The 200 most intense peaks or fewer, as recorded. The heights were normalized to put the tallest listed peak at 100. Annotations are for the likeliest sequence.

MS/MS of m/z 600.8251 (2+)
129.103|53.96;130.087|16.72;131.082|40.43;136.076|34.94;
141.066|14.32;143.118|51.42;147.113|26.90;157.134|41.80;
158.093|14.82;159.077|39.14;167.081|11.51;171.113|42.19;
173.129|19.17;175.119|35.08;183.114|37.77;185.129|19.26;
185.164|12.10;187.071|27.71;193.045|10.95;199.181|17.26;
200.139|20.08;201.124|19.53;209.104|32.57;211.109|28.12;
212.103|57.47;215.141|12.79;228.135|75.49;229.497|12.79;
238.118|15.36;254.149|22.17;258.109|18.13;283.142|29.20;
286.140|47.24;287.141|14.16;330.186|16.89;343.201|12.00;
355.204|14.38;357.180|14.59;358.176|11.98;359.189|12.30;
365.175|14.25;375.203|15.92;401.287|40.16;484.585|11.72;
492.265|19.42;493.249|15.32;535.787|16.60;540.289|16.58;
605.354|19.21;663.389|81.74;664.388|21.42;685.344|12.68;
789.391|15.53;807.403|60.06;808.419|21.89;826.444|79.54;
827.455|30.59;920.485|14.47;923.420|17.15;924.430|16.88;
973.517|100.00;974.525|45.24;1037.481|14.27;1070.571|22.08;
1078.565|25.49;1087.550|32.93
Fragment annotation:
175.119  y1 +R
401.287  y3 +LL
663.389  y5 +FD
826.444  y6 +Y
973.517  y7 +F
1087.550  y8 +N
228.135  b2 +LN
375.203  b3 +F
685.344  b5 +YF
158.093  y1-NH3
211.109  b2-NH3
358.176  b3-NH3
200.139  a2
136.076  immonium Y
664.388  y5 M+1
974.525  y7 M+1
Possible sequences:
1. LNFYFDLLR, firm
Modifications: none | Bond coverage: 7 of 8 | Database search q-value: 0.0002
Looks chimeric with: VADALTNAVAHVDDMPNALSALSDLHAHK/5 at m/z 600.11, with y1 147.113, b2 171.113, b3 286.140, b4 357.180, y4 492.265, y5 605.354, y10 1078.565

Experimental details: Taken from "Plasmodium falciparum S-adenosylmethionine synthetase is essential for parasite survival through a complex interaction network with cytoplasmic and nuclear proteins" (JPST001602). Sample conditions: organism: Plasmodium falciparum; strain: NF54; extract: streptavidin pull-down of biotinylated proteins; method: nanoLC-MS/MS Orbitrap Exploris 480 DDA positive mode. The enzyme used for digestion was trypsin. The data were collected using HCD fragmentation.